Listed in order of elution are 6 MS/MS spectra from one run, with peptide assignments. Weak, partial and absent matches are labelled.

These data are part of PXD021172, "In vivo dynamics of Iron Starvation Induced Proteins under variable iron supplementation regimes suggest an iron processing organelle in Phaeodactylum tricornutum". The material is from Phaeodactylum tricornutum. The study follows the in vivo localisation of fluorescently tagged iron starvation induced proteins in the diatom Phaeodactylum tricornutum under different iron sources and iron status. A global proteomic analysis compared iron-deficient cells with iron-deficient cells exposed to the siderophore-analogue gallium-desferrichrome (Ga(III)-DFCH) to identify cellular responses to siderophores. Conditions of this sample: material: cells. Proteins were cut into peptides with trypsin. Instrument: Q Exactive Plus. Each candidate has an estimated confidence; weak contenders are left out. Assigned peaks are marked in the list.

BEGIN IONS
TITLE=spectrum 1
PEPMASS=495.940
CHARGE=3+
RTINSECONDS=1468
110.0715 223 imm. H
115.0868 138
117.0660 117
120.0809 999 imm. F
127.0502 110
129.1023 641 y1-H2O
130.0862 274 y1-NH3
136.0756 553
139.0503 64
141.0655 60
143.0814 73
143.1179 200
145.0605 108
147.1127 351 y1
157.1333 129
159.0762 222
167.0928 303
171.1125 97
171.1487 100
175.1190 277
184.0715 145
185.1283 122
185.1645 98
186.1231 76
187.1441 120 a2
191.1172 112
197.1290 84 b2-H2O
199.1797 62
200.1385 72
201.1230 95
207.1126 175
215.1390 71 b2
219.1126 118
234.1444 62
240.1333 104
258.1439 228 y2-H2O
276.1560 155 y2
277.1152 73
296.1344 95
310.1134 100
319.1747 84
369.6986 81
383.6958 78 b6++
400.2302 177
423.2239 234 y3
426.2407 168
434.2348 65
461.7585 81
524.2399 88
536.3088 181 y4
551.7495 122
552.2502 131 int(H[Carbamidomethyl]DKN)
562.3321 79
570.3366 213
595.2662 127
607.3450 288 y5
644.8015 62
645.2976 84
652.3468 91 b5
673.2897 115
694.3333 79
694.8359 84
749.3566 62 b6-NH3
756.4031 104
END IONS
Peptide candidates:
1. LTH[Carbamidomethyl]DKNIALFEK: long shot
2. [Carbamidomethyl]-LTHDKNIALFEK: long shot
3. LTHD[Carbamidomethyl]KNIALFEK: long shot
These differ only in where the modification sits.

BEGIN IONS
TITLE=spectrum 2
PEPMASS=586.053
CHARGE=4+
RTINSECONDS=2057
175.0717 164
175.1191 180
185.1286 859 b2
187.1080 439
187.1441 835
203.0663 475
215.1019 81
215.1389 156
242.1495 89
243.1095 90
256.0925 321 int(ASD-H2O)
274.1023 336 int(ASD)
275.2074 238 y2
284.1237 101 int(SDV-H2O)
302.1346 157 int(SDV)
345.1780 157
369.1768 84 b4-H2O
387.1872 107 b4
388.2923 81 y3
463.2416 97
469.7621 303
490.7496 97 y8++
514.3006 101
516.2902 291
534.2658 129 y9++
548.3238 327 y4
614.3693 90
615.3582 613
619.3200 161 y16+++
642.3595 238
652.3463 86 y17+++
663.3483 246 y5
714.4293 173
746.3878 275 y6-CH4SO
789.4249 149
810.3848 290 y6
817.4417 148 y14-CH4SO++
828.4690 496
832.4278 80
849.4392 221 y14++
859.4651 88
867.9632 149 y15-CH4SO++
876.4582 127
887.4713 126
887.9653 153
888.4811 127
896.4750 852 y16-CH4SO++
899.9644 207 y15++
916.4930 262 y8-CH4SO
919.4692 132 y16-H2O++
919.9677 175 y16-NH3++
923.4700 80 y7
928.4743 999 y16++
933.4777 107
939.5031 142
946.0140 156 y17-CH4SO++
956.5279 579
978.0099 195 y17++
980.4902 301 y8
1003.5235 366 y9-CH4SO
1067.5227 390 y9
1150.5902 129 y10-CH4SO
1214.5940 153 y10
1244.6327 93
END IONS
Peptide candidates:
1. LASDVGTGK[Trimethyl]QQFSGLM[Oxidation]DC[Carbamidomethyl]LKK: very likely
Calculated mass: 2340.1818 Da | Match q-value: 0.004

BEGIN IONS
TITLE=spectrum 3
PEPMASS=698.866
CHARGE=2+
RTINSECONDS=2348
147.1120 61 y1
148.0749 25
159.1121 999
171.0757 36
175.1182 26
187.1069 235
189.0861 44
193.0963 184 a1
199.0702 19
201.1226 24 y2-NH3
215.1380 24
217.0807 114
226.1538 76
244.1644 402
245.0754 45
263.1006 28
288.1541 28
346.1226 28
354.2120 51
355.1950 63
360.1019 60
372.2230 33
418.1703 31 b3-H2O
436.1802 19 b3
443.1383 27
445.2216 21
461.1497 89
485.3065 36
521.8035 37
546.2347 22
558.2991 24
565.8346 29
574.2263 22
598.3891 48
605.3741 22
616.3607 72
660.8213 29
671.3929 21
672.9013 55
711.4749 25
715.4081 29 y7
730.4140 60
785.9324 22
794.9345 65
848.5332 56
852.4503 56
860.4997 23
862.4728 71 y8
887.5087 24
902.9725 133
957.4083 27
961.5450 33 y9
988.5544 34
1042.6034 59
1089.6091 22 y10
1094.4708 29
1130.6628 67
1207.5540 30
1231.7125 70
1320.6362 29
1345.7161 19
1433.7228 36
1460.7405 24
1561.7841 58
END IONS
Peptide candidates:
1. [Carbamidomethyl]-YSQVFAQNIAAK: toss-up

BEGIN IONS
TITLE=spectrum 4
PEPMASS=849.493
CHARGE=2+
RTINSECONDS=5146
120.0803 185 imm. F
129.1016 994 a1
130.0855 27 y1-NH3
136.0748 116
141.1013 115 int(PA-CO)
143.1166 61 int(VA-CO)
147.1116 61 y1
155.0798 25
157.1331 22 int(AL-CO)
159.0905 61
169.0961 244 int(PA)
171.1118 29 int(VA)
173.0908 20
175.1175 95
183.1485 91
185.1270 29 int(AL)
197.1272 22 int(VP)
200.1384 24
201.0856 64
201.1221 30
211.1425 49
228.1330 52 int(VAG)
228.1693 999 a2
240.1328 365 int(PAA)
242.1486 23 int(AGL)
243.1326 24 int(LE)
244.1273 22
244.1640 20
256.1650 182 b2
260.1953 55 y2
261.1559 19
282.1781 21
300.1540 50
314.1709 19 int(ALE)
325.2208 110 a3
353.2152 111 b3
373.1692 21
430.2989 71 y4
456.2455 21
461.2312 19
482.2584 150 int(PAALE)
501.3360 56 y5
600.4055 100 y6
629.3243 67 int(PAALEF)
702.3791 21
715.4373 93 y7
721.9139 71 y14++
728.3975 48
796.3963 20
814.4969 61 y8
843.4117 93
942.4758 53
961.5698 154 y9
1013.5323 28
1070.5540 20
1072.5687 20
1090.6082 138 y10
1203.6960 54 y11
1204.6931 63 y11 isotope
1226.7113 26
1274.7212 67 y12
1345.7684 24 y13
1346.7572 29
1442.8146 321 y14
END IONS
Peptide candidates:
1. [Carbamidomethyl]-VVPAALEFVDVAGLIK: likely

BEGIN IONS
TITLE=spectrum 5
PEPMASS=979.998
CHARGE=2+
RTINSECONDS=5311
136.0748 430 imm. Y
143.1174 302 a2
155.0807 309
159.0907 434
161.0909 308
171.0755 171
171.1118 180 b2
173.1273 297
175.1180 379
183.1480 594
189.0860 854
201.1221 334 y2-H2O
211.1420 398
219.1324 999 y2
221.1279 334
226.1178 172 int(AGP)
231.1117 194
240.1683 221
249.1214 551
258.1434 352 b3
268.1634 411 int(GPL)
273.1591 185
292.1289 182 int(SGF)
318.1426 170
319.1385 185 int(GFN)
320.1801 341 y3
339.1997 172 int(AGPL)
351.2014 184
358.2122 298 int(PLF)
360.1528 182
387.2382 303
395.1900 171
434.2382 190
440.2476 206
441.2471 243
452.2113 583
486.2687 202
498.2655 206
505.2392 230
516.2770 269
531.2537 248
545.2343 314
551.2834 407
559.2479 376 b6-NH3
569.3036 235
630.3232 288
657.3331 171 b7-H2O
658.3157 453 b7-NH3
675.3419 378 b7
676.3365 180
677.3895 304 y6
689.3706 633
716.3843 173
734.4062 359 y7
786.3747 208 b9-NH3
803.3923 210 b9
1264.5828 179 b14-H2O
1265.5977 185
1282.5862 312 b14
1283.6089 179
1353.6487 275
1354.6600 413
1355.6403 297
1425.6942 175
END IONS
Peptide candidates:
1. GLSGFNVGASYTAGPLFTSL: very likely
Calculated mass: 1957.9785 Da | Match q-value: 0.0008

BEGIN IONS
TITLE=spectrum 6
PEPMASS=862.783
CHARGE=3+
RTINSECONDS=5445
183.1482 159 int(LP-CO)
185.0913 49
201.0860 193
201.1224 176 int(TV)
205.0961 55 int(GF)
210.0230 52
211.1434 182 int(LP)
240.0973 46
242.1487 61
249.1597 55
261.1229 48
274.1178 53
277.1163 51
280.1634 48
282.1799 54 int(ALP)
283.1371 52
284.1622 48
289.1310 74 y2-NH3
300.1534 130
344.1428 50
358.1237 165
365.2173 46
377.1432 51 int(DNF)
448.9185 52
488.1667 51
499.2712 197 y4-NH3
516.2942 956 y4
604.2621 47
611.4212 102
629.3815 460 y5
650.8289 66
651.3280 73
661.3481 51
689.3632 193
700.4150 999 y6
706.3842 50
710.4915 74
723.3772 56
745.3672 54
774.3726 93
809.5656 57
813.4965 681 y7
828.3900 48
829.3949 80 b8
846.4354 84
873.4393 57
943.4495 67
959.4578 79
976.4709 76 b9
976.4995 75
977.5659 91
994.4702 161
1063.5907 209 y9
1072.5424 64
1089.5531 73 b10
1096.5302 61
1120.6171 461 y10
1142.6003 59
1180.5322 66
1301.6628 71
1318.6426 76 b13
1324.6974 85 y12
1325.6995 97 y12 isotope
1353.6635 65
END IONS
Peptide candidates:
1. IGTTVQDNFLATGFGSYLALPIMR via the M+1 peak: very likely
Calculated mass: 2584.3359 Da | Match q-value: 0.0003